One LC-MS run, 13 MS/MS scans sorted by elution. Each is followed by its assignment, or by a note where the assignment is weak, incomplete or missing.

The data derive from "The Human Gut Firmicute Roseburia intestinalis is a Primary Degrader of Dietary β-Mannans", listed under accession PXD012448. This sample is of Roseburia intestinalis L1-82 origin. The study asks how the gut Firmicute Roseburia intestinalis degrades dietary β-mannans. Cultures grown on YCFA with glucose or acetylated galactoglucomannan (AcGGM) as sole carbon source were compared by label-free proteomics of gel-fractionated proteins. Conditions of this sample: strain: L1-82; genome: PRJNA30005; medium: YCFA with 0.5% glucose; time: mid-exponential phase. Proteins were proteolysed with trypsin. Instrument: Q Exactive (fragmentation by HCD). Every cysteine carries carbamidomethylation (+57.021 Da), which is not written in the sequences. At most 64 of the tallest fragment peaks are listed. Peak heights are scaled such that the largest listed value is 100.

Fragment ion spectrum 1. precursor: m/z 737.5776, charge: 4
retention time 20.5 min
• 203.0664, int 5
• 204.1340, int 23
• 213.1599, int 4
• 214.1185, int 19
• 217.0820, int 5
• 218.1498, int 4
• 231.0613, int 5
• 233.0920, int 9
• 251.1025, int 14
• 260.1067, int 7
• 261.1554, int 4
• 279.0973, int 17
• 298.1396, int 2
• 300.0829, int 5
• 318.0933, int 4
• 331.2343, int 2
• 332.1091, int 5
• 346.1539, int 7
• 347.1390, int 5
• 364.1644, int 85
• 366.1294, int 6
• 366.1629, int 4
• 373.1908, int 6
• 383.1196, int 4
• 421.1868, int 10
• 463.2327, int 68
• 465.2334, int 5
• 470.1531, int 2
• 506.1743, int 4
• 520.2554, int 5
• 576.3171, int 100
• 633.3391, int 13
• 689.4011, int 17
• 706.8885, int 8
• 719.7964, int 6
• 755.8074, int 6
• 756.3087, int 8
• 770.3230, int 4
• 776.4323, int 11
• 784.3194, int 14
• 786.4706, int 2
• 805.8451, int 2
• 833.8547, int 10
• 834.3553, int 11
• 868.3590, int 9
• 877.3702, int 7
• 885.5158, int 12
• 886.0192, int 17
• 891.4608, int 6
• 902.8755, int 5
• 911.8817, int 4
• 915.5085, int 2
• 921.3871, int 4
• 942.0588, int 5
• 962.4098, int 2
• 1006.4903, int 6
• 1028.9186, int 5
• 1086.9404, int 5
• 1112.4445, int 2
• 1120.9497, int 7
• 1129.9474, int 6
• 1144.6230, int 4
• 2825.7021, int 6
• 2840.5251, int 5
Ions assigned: no assignments
Best match: not identified
Observed mass: 2946.281 Da

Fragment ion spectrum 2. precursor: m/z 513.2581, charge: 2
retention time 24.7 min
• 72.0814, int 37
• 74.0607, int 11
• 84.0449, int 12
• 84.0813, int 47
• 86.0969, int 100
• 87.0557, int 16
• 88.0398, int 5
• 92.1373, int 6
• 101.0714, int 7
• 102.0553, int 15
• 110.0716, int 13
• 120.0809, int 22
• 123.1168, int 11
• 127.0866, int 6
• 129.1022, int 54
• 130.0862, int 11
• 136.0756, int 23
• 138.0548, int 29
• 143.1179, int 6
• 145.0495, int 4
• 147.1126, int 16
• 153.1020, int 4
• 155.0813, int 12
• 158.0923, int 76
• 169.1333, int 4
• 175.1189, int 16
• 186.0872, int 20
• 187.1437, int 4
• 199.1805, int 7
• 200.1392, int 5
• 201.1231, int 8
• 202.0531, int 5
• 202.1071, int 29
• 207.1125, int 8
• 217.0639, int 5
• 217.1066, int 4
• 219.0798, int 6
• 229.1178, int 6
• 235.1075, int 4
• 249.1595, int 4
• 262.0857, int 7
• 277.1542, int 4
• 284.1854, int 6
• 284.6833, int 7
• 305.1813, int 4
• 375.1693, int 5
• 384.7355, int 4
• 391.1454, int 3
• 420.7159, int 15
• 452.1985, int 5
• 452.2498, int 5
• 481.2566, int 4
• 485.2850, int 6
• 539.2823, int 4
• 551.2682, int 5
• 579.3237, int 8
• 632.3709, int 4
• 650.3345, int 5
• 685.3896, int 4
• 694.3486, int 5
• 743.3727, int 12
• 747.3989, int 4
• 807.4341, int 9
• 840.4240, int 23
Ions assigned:
175.1189	y1 +R
579.3237	y5
694.3486	y6 +D
807.4341	y7 +L
219.0798	b2 +AM[+15.9949]
158.0923	y1-NH3
155.0813	b2-CH4SO
481.2566	parent-CH4SO^2
72.0814	imm V
74.0607	imm T
86.0969	imm L/I
88.0398	imm D
120.0809	imm F
Best match: AM[+15.9949]LDGTVFR, weak, 45%
Observed mass: 1024.502 Da

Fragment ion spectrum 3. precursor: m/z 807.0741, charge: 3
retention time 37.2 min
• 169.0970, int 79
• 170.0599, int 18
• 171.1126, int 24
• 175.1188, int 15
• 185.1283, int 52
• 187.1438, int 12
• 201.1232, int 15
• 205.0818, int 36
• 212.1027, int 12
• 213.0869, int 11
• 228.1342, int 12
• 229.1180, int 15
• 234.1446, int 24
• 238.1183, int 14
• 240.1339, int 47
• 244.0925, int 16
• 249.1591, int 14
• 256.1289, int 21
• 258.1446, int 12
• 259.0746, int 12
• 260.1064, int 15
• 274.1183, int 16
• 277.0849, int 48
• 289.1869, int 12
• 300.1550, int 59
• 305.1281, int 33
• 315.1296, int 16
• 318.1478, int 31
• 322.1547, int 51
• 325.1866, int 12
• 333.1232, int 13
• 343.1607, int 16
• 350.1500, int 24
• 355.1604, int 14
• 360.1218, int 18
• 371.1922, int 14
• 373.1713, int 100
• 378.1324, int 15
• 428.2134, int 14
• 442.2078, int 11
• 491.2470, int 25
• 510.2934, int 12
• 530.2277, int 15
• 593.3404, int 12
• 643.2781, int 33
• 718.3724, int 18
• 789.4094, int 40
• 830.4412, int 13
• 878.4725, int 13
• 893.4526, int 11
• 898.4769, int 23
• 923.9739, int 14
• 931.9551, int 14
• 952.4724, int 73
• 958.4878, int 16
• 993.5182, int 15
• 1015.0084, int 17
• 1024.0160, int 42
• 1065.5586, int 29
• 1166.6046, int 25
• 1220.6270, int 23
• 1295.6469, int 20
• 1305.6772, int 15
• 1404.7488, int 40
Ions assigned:
175.1188	y1 +R
229.1180	b2 +DL
300.1550	b3 +A
371.1922	b4 +A
952.4724	b10
201.1232	a2
Best match: DLAAEAAVNPNTMQKAFTELER, weak, 45%
Observed mass: 2418.200 Da

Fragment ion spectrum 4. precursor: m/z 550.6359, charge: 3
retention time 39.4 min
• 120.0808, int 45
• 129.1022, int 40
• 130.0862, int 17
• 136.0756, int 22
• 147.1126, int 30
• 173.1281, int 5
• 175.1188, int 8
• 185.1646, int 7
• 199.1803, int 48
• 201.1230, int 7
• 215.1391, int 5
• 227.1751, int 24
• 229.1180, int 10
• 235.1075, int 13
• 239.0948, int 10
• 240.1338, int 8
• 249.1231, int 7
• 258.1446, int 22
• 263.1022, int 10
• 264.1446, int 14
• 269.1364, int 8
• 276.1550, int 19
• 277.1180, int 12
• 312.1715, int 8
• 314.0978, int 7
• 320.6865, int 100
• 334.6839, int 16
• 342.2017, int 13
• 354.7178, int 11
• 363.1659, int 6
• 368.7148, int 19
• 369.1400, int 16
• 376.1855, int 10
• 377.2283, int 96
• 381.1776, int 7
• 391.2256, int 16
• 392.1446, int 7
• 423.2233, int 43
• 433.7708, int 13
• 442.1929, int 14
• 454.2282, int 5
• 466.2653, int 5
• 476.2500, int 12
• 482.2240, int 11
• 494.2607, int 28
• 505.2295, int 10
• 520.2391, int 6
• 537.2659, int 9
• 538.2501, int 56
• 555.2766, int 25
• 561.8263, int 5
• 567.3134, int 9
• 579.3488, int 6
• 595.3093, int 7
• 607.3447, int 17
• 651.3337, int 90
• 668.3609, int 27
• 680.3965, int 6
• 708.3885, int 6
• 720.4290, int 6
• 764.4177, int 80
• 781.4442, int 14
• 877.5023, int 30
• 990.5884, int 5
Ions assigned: no assignments
Best match: unidentified
Observed mass: 1648.886 Da

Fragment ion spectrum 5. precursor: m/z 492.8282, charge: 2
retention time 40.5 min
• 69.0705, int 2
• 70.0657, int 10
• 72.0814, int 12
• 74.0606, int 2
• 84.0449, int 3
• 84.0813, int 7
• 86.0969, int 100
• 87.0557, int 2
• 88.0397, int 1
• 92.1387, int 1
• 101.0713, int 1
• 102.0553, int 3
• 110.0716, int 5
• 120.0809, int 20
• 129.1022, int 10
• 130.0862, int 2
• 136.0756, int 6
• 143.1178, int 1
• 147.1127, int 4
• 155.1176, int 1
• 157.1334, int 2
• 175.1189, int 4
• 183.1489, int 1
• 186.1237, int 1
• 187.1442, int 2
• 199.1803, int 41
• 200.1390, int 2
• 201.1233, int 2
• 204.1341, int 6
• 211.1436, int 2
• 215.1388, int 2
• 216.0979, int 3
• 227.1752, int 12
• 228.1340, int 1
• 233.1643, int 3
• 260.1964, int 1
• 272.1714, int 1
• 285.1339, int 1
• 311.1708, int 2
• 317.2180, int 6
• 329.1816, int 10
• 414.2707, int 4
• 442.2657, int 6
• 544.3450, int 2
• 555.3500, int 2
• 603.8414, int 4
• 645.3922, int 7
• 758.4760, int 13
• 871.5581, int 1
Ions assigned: no assignments
Best match: not identified
Observed mass: 983.642 Da

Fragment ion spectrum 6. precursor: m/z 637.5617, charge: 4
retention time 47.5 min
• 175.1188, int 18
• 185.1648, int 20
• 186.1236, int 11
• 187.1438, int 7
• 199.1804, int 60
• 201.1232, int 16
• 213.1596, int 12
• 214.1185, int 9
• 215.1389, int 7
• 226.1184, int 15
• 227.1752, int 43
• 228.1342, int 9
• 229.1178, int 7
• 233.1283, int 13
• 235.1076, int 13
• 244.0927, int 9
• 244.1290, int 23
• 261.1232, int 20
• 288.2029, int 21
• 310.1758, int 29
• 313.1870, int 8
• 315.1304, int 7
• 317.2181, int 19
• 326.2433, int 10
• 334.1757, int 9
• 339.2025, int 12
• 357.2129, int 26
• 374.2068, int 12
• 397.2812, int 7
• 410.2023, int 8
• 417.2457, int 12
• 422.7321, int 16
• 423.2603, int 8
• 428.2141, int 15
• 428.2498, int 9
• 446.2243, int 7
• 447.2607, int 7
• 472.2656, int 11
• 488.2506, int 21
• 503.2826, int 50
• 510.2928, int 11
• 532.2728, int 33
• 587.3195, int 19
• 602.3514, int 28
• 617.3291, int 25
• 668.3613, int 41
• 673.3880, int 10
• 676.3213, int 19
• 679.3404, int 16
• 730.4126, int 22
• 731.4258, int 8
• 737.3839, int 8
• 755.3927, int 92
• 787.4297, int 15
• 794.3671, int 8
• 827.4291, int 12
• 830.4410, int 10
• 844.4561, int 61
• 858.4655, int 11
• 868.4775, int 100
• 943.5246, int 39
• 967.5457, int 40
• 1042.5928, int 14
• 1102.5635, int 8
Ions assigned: no assignments
Best match: not identified
Observed mass: 2546.218 Da
Several fragments fit a peptide of similar m/z: DKIPYINVVISGTSLYK (3+), giving b2 244.1290, y2 310.1758, b3 357.2129, y3 423.2603, y4 510.2928, b5 617.3291, y6 668.3613, b6 730.4126, y7 755.3927, b7 844.4561, y8 868.4775, b8 943.5246, y9 967.5457, b9 1042.5928

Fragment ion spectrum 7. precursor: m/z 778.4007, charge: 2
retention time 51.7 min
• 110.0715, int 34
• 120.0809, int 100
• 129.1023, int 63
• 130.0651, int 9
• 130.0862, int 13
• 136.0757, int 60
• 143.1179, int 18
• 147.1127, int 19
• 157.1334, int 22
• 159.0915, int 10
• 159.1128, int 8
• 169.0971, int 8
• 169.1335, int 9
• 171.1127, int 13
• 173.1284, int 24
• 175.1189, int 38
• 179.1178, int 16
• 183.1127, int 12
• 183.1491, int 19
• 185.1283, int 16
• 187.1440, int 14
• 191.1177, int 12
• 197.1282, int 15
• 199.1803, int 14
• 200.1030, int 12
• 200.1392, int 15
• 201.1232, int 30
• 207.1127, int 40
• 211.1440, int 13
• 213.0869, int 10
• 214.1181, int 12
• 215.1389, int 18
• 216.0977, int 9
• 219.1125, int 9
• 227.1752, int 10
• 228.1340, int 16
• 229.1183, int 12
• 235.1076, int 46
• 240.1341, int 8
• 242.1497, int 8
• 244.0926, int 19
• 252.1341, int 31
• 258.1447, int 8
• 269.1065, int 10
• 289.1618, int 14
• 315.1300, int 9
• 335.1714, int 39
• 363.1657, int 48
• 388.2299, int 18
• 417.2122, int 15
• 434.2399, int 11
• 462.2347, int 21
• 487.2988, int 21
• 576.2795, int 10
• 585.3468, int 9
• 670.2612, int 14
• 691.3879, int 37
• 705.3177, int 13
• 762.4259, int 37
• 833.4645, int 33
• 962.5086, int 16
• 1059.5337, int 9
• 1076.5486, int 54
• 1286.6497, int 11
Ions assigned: no assignments
Best match: no peptide assigned
Observed mass: 1554.787 Da

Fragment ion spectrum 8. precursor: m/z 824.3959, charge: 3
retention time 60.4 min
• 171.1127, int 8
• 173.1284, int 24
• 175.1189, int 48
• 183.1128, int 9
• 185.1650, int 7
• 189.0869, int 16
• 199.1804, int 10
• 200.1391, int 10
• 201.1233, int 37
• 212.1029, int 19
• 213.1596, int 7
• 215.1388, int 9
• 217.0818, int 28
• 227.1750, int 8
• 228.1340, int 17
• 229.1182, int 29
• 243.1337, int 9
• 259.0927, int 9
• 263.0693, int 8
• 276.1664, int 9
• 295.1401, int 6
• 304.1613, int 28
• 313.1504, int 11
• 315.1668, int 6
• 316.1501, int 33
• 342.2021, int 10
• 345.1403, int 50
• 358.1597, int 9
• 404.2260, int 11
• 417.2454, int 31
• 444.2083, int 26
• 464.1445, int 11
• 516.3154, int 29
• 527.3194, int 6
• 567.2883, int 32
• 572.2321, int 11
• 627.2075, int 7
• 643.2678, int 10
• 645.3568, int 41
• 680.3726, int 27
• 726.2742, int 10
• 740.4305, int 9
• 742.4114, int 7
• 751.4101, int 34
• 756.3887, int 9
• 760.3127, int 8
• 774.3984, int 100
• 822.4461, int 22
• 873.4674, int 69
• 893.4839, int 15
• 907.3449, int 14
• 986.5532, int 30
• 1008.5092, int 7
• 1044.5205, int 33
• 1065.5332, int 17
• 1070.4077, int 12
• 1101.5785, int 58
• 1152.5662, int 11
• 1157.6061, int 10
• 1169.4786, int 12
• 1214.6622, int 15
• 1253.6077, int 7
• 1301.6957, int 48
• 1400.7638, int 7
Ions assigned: no assignments
Best match: unidentified
Observed mass: 2470.166 Da

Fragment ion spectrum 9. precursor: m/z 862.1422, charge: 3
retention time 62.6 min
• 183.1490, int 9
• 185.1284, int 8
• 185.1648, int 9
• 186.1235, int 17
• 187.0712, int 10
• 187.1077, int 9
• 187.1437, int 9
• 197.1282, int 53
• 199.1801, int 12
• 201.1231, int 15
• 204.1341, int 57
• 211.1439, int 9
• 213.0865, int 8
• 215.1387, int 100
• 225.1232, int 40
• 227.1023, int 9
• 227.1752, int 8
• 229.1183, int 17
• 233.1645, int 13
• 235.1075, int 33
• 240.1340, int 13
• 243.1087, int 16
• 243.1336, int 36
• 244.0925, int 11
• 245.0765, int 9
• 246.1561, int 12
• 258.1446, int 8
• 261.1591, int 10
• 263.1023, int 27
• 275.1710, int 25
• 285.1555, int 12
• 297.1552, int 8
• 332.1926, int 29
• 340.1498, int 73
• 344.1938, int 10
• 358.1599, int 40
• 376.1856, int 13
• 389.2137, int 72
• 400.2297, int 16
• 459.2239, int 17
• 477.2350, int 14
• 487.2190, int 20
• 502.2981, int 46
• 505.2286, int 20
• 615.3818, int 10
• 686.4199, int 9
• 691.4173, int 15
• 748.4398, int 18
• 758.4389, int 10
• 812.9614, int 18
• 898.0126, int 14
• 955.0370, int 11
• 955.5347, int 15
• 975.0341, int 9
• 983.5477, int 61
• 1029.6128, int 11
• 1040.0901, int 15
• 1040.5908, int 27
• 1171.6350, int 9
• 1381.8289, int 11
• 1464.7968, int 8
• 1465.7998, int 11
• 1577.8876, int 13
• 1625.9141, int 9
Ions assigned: no assignments
Best match: no peptide assigned
Observed mass: 2583.405 Da

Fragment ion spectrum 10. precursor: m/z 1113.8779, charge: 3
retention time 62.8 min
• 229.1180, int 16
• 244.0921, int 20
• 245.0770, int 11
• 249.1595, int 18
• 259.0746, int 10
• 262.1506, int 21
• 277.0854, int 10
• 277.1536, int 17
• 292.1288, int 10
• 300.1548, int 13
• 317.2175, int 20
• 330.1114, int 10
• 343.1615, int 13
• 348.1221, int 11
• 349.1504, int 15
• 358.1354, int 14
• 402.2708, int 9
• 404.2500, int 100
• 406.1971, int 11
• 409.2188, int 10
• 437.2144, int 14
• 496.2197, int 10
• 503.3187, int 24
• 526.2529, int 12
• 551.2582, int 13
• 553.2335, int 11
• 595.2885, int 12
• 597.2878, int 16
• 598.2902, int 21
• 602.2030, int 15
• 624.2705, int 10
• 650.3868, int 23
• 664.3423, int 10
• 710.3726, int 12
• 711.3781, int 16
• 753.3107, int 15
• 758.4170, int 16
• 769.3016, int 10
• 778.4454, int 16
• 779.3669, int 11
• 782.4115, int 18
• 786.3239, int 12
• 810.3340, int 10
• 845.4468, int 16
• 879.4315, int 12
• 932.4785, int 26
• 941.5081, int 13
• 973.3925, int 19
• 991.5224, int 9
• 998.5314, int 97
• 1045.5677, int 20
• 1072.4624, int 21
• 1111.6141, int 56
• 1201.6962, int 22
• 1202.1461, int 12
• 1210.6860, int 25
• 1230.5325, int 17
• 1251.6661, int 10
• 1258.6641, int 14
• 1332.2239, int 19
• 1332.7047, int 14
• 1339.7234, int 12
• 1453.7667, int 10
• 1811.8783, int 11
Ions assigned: no assignments
Best match: no peptide assigned
Observed mass: 3338.612 Da
Several fragments fit a peptide of similar m/z: YLEM[+15.9949]AEGYVTGIALDENNEVIGYQFVSLGK (3+), giving b2 277.1536, y3 317.2175, y4 404.2500, b3 406.1971, y5 503.3187, b4 553.2335, b5 624.2705, y6 650.3868, b6 753.3107, y7 778.4454, b7 810.3340, y8 941.5081, b8 973.3925, y9 998.5314, b9 1072.4624, y10 1111.6141, y11 1210.6860, b11 1230.5325, y12 1339.7234, y13 1453.7667, y16 1811.8783

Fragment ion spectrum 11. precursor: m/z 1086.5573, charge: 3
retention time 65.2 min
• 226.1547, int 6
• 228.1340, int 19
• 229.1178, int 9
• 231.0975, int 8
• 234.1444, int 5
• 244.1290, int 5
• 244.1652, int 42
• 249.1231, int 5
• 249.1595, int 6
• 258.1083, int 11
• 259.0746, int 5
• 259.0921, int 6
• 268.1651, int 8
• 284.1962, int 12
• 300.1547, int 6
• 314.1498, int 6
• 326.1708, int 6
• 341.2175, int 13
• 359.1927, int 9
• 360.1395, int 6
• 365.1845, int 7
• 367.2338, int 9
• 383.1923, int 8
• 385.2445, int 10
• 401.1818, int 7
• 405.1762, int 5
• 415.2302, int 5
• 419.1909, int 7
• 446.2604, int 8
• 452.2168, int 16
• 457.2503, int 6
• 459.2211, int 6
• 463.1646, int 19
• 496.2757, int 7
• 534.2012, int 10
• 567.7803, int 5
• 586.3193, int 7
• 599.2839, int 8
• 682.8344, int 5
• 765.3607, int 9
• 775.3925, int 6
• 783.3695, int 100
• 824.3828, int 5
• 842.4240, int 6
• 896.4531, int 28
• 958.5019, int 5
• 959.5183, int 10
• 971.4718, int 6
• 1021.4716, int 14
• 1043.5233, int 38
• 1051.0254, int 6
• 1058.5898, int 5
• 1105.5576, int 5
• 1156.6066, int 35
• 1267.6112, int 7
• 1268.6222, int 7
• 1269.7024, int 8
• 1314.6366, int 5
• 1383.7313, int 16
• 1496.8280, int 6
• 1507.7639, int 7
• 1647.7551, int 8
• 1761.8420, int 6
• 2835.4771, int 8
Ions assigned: no assignments
Best match: not identified
Observed mass: 3256.650 Da

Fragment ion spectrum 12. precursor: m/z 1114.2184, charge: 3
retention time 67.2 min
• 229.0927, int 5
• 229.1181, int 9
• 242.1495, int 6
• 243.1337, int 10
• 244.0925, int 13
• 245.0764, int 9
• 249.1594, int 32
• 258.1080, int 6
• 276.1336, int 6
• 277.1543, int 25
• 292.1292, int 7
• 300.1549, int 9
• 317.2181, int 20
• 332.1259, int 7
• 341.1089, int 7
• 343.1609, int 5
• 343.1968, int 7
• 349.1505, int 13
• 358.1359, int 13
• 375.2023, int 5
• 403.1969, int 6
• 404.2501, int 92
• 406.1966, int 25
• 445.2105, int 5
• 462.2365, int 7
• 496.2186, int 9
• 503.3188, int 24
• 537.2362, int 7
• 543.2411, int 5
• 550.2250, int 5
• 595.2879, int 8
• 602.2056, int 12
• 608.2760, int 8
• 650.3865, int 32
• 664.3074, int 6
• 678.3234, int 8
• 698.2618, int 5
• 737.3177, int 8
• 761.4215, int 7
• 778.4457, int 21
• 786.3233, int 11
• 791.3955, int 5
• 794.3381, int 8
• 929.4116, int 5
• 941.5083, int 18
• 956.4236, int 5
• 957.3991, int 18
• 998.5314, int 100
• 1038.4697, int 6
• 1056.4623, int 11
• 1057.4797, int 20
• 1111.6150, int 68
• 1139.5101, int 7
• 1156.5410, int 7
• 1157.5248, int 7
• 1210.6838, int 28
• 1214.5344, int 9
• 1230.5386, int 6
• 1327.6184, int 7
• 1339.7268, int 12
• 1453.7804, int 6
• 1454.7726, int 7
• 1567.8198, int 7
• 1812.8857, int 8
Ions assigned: no assignments
Best match: unassigned
Observed mass: 3339.633 Da

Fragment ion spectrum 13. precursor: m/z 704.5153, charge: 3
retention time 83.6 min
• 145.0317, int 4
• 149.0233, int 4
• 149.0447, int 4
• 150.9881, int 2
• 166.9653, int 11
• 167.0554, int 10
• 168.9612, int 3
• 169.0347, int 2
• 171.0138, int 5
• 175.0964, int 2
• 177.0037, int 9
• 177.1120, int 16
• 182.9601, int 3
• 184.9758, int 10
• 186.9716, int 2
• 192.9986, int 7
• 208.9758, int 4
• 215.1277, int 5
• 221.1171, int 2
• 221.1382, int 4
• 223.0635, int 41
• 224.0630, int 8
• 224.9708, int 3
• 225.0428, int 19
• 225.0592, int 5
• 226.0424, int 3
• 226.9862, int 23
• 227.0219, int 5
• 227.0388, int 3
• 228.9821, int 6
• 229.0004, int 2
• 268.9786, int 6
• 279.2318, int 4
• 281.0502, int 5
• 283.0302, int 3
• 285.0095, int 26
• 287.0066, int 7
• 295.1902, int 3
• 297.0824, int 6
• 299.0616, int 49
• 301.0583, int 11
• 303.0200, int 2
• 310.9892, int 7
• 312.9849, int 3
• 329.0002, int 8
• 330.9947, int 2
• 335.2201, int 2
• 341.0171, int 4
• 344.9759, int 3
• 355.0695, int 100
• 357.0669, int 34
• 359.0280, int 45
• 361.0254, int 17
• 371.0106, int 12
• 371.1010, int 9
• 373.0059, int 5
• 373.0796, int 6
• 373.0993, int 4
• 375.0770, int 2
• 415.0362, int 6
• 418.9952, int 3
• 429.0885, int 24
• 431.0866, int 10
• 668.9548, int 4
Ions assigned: no assignments
Best match: unassigned
Observed mass: 2110.524 Da